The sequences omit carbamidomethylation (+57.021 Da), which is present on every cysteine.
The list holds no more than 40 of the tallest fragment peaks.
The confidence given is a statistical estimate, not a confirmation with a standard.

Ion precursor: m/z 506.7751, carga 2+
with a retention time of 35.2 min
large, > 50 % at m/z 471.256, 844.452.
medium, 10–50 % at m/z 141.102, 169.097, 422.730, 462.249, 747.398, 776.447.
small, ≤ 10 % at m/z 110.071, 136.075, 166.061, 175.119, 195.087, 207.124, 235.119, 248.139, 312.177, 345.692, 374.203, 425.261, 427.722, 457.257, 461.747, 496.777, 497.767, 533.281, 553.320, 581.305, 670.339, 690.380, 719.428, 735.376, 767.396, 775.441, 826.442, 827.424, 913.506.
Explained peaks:
- immonium H, 110.071
- a2, 141.102
- b2, 169.097
- y1, 175.119
- int GH, 195.087
- b3-18, 248.139
- y2, 312.177
- y5^2, 345.692
- y6^2, 374.203
- y7^2, 422.730
- y3, 425.261
- y8^2, 471.256
- precursor-18^2, 497.767
- int PGHQL, 533.281
- y4, 553.320
- int PGHQLH, 670.339
- y5, 690.380
- y6, 747.398
- y7-17, 827.424
- y7, 844.452
Assignment: APPGHQLHR - very high, 99%
PTMs: none | Theoretical neutral mass: 1011.5362 Da | Share of listed intensity explained: 77% | Bonds covered: 8 of 8 | Protein match: Alpha-2-HS-glycoprotein (AHSG, P02765) | Location: 303-311 | Species: Homo sapiens | Residues whose order the peaks leave open: none

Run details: Sample: Homo sapiens. The technique used to fragment the peptides was HCD.